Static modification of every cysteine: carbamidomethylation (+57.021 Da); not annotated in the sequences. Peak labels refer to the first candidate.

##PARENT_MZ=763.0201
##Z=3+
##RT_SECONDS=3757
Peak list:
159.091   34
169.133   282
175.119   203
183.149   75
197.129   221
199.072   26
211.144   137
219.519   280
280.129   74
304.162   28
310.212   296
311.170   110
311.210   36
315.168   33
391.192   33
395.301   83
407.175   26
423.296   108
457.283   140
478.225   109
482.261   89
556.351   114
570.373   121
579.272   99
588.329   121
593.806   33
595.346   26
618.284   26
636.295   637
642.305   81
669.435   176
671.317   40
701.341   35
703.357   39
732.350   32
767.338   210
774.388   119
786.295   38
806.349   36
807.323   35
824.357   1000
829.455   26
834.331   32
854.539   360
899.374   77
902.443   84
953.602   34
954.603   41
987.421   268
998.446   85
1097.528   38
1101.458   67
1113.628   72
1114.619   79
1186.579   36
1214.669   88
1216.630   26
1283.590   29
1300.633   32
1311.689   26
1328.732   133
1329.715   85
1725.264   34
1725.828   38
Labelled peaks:
int(PV-28) 169.133
y1 175.119
a2 183.149
int(PV) 197.129
b2 211.144
y2 304.162
b3 310.212
y3 391.192
a4 395.301
int(FVC) 407.175
b4 423.296
int(PVIF) 457.283
y4 478.225
int(PVIFV) 556.351
b5 570.373
y5 579.272
y6-18 618.284
y6 636.295
b6 669.435
y7 767.338
y8-18 806.349
y8-17 807.323
y8 824.357
b7 829.455
y9 987.421
y10 1101.458
b10 1186.579
b11 1300.633
Matches:
#1 LPVIFVCENNNYGMGTSSER (99%)
Modified residues: only the fixed ones
Chemical formula: C97H151N27O33S2
Calculated monoisotopic mass: 2286.0409 Da
Bonds covered: 16 of 19
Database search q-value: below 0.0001
Residues whose order the peaks leave open: L1-P2, E8-N10

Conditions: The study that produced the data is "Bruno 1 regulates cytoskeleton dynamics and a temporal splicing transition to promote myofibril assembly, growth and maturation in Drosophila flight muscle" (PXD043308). Organism: Drosophila melanogaster. The sample: material: flight muscle. enzyme=trypsin. The fragmentation method was HCD, and the measurements were made on Q Exactive HF.